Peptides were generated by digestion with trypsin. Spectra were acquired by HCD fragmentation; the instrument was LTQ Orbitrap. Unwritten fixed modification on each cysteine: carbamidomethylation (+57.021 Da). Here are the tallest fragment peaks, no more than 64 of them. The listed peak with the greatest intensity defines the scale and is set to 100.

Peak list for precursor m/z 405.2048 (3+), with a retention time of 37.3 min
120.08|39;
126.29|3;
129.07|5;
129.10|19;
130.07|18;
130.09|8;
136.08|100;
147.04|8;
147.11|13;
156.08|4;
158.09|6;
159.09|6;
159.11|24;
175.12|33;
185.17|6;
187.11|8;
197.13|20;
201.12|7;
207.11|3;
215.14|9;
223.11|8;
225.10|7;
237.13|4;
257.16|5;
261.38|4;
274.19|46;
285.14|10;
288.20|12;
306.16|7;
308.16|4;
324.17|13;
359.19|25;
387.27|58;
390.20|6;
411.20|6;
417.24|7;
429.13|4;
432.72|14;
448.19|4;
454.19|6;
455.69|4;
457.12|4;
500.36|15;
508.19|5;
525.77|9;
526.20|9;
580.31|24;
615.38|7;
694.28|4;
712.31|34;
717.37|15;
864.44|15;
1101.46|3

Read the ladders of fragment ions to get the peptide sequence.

For precursor m/z 405.2048 and charge 3+: neutral mass 1212.593 Da.

y ions read from the C-terminal end; the starting point is water plus a proton (19.018):
y1 175.12: +156.10 = R
y2 288.20: +113.08 = L/I
y3 417.24: +129.04 = E
y4 580.31: +163.07 = Y
y5 717.37: +137.06 = H
y6 864.44: +147.07 = F
What is left from the last y ion to MH+: 349.16 = tentatively W + Y, order unknown

That gives [349.16]FHYELR; these steps do not settle the rest. L is written for L/I.

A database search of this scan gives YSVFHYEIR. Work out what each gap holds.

349.16 Da is YSV, whose residues add up to 349.164.
Peptide mass: 1212.593 Da (calculated).

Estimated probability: 99%
Matched peaks: {"y1+": 175.12, "y2+": 288.20, "y3+": 417.24, "y4+": 580.31, "y5+": 717.37, "y5++": 359.19, "y6+": 864.44, "y6++": 432.72, "y8++": 525.77, "y1-NH3+": 158.09, "a2+": 223.11, "int. SV-CO": 159.11, "int. SV": 187.11, "int. FH": 285.14, "imm. F": 120.08, "imm. Y": 136.08}